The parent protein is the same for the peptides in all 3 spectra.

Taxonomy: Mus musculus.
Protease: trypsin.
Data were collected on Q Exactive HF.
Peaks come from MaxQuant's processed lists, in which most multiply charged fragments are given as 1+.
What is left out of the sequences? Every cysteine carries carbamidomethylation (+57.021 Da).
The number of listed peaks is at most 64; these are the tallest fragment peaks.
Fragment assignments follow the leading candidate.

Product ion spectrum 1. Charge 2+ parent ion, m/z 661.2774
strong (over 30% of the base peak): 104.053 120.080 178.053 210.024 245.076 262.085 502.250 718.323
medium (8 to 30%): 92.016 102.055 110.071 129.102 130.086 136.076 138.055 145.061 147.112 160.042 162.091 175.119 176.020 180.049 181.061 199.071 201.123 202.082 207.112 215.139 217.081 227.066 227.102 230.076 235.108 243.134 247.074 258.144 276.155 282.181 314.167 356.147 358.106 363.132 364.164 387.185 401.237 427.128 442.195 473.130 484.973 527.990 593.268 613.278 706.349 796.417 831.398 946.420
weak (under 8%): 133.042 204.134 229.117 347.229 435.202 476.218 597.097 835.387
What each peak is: {"102.055": "a1+", "104.053": "imm. M", "129.102": "y1-H2O+", "130.086": "y1-NH3+", "147.112": "y1+", "217.081": "a2+", "227.066": "b2-H2O+", "245.076": "b2+", "258.144": "y2-H2O+", "276.155": "y2+", "356.147": "int EPE", "358.106": "b3-H2O+", "387.185": "y3-H2O+", "473.130": "b4-H2O+", "502.250": "y4+", "613.278": "y5-H2O+", "718.323": "y6+", "831.398": "y7+"}
Putative IDs:
1. EDMDISEPEEK (confidence 0.99)

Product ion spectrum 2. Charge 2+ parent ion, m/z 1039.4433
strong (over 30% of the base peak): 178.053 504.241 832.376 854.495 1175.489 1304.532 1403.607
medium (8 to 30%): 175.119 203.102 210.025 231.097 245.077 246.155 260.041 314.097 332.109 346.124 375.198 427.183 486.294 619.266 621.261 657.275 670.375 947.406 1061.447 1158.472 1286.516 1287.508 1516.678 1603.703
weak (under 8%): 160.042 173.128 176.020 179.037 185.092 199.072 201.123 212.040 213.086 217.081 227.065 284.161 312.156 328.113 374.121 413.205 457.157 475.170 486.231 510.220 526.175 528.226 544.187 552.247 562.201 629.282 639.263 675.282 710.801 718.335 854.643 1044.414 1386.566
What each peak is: {"173.128": "int SL-CO", "175.119": "y1+", "199.072": "int ES-H2O", "201.123": "int SL", "203.102": "a2+", "213.086": "b2-H2O+", "217.081": "int ES", "227.065": "int ED-H2O", "231.097": "b2+", "245.077": "int ED", "246.155": "y2+", "314.097": "int DES-H2O", "328.113": "b3-H2O+", "332.109": "int DES", "346.124": "b3+", "374.121": "int EDE", "375.198": "y3+", "457.157": "b4-H2O+", "475.170": "b4+", "486.231": "y4-H2O+", "504.241": "y4+", "544.187": "b5-H2O+", "562.201": "b5+", "619.266": "y5+", "657.275": "b6-H2O+", "675.282": "b6+", "718.335": "y6+", "832.376": "y7+", "947.406": "y8+", "1044.414": "y9-NH3+", "1061.447": "y9+", "1158.472": "y10-NH3+", "1175.489": "y10+", "1286.516": "y11-H2O+", "1287.508": "y11-NH3+", "1304.532": "y11+", "1386.566": "y12-NH3+", "1403.607": "y12+", "1516.678": "y13+", "1603.703": "y14+"}
Putative IDs:
1. TEDESLVENNDNVDEEAR (confidence 0.99)

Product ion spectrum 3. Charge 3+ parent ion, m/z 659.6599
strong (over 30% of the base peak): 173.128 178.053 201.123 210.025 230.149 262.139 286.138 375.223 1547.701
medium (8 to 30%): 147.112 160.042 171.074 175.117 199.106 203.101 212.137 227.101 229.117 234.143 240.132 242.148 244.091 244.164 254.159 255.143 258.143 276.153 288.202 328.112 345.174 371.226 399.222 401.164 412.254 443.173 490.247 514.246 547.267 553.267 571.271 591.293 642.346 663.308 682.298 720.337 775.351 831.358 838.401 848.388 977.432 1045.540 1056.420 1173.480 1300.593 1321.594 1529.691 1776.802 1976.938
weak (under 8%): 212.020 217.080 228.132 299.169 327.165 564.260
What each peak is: {"147.112": "y1+", "173.128": "a2+", "201.123": "b2+", "258.143": "y2-H2O+", "276.153": "y2+", "327.165": "int TDK-H2O", "345.174": "int TDK", "375.223": "y3+", "412.254": "b4-H2O+", "443.173": "int PETD", "553.267": "y9++", "571.271": "int PETDK", "591.293": "y5+", "720.337": "y6+", "831.358": "y7-NH3+", "838.401": "y14++", "848.388": "y7+", "977.432": "y8+", "1321.594": "y11+", "1529.691": "y13-H2O+", "1547.701": "y13+", "1776.802": "y15+"}
Putative IDs:
1. SLTKPETDKEQESEVEK (confidence 0.99)

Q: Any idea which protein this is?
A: Nuclear autoantigenic sperm protein (Nasp, Q99MD9).

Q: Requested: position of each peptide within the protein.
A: TEDESLVENNDNVDEEAR (123-140), SLTKPETDKEQESEVEK (163-179), EDMDISEPEEK (183-193).

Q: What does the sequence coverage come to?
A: The protein has 773 residues and they cover 46 of them (6%).